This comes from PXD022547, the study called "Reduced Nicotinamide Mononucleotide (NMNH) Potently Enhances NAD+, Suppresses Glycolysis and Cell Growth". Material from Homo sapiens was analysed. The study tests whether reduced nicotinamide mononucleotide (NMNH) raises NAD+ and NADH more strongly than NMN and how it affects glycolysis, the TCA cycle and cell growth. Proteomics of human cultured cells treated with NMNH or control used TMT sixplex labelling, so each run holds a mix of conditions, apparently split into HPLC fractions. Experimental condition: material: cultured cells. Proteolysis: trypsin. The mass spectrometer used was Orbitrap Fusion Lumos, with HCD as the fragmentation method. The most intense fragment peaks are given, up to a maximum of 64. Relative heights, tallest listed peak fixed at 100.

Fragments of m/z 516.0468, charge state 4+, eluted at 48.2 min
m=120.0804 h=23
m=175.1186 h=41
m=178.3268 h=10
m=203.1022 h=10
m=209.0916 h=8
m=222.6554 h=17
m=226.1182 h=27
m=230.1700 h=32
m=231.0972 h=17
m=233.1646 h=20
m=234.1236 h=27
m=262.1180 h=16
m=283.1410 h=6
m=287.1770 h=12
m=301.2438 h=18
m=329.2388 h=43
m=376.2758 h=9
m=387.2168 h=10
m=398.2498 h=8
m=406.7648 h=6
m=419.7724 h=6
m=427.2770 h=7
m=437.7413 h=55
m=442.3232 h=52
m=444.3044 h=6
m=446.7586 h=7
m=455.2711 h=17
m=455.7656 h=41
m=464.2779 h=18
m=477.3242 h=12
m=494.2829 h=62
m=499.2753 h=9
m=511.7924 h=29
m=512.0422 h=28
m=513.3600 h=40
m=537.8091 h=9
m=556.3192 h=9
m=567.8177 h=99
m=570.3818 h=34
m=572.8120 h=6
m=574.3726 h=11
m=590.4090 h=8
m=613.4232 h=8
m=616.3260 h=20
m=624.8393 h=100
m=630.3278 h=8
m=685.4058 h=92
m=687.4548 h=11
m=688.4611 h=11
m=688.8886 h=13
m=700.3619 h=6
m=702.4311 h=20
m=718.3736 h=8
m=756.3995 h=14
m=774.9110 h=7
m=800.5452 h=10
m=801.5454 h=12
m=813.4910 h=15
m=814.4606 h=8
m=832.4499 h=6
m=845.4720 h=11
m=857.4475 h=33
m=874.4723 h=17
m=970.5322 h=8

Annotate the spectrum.
120.0804: immonium F
175.1186: y1
222.6554: y3++
230.1700: intact tag
234.1236: internal-NF-CO
262.1180: internal-NF
287.1770: y4++
387.2168: y6++
398.2498: b6-H2O++
427.2770: y3-NH3
437.7413: y7++
444.3044: y3
455.2711: b7-H2O++
455.7656: b7-NH3++
464.2779: b7++
494.2829: y8++
511.7924: p-NH3++++
512.0422: p-NH3++++ M+1
537.8091: b8++
556.3192: y4-NH3
567.8177: y9++
616.3260: y10-NH3++
624.8393: y10++
756.3995: y6-NH3
857.4475: y7-NH3
874.4723: y7
970.5322: y8-NH3

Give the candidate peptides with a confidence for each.
1. VLAGDK(tmt)NFITAEELRR (prob. 99%)

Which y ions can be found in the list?
y1, y3, y4, y6, y7, y8, y9 and y10.